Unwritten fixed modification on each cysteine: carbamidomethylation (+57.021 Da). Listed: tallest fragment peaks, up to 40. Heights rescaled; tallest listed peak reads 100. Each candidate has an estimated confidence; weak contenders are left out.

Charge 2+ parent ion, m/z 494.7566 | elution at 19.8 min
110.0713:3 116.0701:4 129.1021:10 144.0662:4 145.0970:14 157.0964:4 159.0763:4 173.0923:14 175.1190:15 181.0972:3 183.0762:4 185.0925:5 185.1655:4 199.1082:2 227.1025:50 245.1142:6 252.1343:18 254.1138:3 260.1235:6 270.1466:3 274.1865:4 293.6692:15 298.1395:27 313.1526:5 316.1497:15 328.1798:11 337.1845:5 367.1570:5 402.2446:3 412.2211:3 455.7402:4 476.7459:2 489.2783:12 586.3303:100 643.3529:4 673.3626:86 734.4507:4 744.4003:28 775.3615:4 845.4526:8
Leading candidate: EVSSSPVQR
Match probability: 55%
Close rivals: EVSSPSVQR, 30%
Neutral mass: 987.499 Da
Assignments (first sequence): internal SP-28 at 157.0964; y1 at 175.1190; internal SP at 185.0925; y5^2 at 293.6692; b3-18 at 298.1395; b3 at 316.1497; y6-18^2 at 328.1798; y6^2 at 337.1845; y3 at 402.2446; internal SPVQ at 412.2211; y5 at 586.3303; y6 at 673.3626

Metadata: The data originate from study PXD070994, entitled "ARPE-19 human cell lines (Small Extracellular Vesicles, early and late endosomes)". Species of origin: Homo sapiens. Recorded for this sample: strain: ARPE-19; material: small extracellular vesicles. The proteins underwent trypsin digestion. The mass spectrometer used for acquisition was Q Exactive HF.